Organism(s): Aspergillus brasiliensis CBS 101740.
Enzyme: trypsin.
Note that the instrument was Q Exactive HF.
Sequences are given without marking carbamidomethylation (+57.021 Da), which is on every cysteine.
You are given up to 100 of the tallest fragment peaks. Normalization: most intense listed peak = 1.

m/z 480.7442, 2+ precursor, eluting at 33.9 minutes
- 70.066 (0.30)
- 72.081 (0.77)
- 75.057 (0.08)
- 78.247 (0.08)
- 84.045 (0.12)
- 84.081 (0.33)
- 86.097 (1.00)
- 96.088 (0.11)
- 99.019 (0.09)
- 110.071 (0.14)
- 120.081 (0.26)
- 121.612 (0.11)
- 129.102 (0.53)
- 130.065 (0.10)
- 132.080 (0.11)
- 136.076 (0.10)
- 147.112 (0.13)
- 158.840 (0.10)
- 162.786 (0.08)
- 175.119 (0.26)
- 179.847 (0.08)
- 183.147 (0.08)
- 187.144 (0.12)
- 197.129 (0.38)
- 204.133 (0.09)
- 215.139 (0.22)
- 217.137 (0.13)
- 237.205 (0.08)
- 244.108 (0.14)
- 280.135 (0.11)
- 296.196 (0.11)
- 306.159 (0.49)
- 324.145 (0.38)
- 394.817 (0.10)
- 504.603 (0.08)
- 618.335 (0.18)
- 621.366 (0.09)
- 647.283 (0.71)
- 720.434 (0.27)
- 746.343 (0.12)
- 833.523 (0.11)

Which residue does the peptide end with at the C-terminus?
R = arginine.

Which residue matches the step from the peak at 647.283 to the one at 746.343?
gap=99.060; residue=valine (V); residue mass=99.068

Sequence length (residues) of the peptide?
Residues: 8.

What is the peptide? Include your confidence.
1. LTVPEDMR (confidence 0.95)

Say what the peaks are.
70.066 [imm P] | 72.081 [imm V] | 84.045 [imm E-H2O] | 86.097 [imm L/I] | 175.119 [y1] | 187.144 [a2] | 197.129 [b2-H2O] | 215.139 [b2] | 296.196 [b3-H2O] | 306.159 [y2] | 324.145 [y5++] | 647.283 [y5] | 746.343 [y6]

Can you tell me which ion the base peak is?
m/z 86.097 is due to imm L/I, that is, the immonium ion of leucine or isoleucine.

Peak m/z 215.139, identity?
For m/z 215.139, the assignment is b2: the first 2 residues (LT), charge 1+.

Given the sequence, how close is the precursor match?
Theory gives m/z 480.7446; the error is then -0.8 ppm.

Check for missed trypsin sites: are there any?
No.